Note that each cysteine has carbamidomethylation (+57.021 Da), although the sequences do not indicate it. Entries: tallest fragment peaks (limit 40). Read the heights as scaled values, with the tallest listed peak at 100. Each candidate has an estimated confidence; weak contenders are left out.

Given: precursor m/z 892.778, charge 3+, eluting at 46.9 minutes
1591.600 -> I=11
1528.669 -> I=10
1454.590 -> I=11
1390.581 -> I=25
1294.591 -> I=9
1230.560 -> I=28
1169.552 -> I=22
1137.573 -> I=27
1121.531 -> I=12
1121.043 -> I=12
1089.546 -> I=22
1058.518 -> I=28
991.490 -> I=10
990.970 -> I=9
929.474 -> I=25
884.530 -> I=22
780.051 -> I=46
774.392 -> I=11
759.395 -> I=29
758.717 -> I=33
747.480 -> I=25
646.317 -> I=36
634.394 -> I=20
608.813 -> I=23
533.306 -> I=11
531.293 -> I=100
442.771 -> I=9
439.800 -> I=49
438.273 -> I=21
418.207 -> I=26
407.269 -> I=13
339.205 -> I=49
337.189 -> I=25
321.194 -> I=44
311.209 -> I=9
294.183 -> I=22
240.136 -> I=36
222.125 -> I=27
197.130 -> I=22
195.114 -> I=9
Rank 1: (-17.03)-QKVPPVLQVLHCGDESM(+15.99)LDIGGER (high)
Bond coverage: 9 of 23
Order taken from the database: Q1-K2, V6-H11, C12-M17, G21-R24
Explained peaks: PP internal = 195.114; VP internal = 197.130; b2-H2O = 222.125; b2 = 240.136; VPP internal = 294.183; a3 = 311.209; b3-H2O = 321.194; b3 = 339.205; PPVL internal = 407.269; y4 = 418.207; PVLQ internal = 438.273; y5 = 531.293; b5 = 533.306; PPVLQV internal = 634.394; y6 = 646.317; y7 = 759.395; y21^3+ = 780.051; y9-CH4SO = 929.474; y10-CH4SO = 1058.518; y20^2+ = 1121.043; b20-NH3^2+ = 1121.531; y21-CH4SO^2+ = 1137.573; y21^2+ = 1169.552; y12-CH4SO = 1230.560; y13 = 1454.590

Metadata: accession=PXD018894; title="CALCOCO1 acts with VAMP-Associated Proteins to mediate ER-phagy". Sample origin: Homo sapiens. The digest was prepared with trypsin. Fragmentation was carried out by HCD, with Q Exactive as the instrument.